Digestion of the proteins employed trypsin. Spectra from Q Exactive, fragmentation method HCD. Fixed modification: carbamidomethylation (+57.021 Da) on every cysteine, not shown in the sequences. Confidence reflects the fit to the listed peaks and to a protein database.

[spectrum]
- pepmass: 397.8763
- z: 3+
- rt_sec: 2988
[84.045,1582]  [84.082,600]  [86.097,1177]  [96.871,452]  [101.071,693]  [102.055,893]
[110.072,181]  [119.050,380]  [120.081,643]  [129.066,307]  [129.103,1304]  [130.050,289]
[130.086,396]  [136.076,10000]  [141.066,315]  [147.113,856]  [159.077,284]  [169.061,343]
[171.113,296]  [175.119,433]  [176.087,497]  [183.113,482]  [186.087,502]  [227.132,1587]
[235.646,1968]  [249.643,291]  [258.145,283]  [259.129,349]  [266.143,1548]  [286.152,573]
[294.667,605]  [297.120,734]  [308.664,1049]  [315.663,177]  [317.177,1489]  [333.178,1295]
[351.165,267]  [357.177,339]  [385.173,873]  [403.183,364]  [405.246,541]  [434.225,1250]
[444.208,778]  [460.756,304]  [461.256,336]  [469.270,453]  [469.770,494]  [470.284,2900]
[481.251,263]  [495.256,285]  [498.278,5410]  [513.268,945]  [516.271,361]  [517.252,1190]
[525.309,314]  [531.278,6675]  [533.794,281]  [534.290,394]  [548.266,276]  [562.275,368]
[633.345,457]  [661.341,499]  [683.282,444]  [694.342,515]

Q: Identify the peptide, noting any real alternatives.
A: GRGQVYPTGEK
Conf.: 99%

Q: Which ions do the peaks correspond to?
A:
- 84.045: imm E-H2O
- 84.082: imm K-NH3
- 101.071: imm Q
- 102.055: imm E
- 129.103: y1-H2O+
- 130.086: y1-NH3+
- 136.076: imm Y
- 141.066: internal TG-H2O
- 147.113: y1+
- 159.077: internal TG
- 186.087: internal GQ
- 249.643: b5++
- 258.145: y2-H2O+
- 259.129: y2-NH3+
- 266.143: y5++
- 333.178: y3+
- 385.173: internal PTGE
- 434.225: y4+
- 470.284: a5+
- 481.251: b5-NH3+
- 498.278: b5+
- 513.268: y5-H2O+
- 531.278: y5+
- 633.345: a6+
- 661.341: b6+
- 694.342: y6+

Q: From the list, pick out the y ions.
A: y1, y3, y4, y5 and y6.

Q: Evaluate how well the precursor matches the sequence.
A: Error +2.2 ppm vs. calculated m/z 397.8754.

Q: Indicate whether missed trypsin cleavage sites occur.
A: missed=1; after R2.

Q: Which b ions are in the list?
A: b5 and b6.